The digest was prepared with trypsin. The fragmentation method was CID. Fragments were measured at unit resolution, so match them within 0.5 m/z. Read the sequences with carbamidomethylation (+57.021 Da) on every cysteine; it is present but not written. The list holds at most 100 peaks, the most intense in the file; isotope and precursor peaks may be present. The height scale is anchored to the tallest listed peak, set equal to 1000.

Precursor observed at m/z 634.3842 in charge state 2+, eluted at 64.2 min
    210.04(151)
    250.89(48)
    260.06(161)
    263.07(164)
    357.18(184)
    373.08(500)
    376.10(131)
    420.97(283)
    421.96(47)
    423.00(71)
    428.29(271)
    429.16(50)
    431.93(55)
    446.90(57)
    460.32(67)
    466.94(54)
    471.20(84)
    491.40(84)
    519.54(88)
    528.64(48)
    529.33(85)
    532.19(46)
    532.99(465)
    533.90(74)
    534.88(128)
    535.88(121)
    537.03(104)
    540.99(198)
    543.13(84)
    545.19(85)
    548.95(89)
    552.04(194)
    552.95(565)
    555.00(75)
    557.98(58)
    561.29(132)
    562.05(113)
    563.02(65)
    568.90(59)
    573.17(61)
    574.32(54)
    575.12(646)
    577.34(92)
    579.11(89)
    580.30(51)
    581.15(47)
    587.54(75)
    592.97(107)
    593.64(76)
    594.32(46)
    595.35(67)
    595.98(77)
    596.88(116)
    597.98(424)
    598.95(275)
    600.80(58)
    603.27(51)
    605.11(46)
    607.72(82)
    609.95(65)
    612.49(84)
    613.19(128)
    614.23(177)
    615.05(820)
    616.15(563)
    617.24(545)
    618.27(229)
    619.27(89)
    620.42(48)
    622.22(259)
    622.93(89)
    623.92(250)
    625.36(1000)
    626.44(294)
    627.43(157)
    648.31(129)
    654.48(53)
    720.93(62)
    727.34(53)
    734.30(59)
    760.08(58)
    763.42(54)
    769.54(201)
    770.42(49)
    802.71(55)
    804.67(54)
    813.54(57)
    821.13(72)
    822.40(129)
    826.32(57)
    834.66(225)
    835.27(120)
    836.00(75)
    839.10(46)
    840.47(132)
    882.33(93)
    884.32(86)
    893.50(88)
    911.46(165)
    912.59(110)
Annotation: [(260.06, "y2"), (357.18, "y3"), (428.29, "y4"), (654.48, "y6"), (769.54, "y7"), (882.33, "y8"), (614.23, "b6"), (727.34, "b7"), (840.47, "b8"), (911.46, "b9"), (822.40, "b8-H2O"), (893.50, "b9-H2O"), (471.20, "a5"), (625.36, "precursor-H2O++"), (429.16, "y4 M+1"), (770.42, "y7 M+1"), (912.59, "b9 M+1")]
Candidates:
1) LGSQLDILAPIK (confidence 0.99)
Formula: C58H102N14O17
Bond coverage: 7 of 11
Observed mass: 1266.754 Da